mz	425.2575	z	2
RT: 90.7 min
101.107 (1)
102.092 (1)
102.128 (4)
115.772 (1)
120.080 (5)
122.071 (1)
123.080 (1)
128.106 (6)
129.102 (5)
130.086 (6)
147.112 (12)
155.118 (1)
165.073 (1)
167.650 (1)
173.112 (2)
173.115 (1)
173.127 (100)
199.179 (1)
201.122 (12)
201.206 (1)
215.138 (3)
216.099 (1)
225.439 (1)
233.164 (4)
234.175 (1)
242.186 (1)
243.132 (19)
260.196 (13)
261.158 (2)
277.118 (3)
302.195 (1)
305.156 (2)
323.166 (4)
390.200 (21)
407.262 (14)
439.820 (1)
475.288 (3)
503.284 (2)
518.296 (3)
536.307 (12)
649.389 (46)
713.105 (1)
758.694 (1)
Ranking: {"SILEFLK": "confident"}
Modified residues: none; Calculated mass: 848.5008 Da; Precursor error: -0.4 ppm; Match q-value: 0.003; From protein: 2Fe-2S iron-sulfur cluster binding domain-containing protein (GXM18_19135, A0ABX6JBA4); Precursor neutral mass: 848.500 Da
Matched peaks:
* 101.107 = imm. K
* 120.080 = imm. F
* 129.102 = y1-H2O
* 130.086 = y1-NH3
* 147.112 = y1
* 173.127 = a2
* 201.122 = b2
* 215.138 = internal LE-CO
* 233.164 = internal FL-CO
* 242.186 = y2-H2O
* 243.132 = internal LE
* 260.196 = y2
* 261.158 = internal FL
* 277.118 = internal EF
* 390.200 = internal LEF
* 407.262 = y3
* 503.284 = internal ILEF
* 518.296 = y4-H2O
* 536.307 = y4
* 649.389 = y5

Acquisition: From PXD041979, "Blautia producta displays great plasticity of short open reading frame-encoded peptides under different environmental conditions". Biological source: Blautia producta ATCC 27340 = DSM 2950. These conditions combined YCFA or BHI medium, different pH values and supplements (yeast extract, short-chain fatty acids or LPS). Full proteomes and low-molecular-weight fractions (after acidic or basic depletion of large proteins) were analysed by bottom-up proteomics, and two conditions were also analysed by top-down proteomics. Recorded for this sample: strain: DSM 2950; genome: CP039126; material: cells; time: exponential phase; medium: YCFA; extract: low-molecular-weight fraction, basic depletion (ACN/TEAB). Proteins were subjected to digestion with trypsin. The spectra were recorded with HCD fragmentation.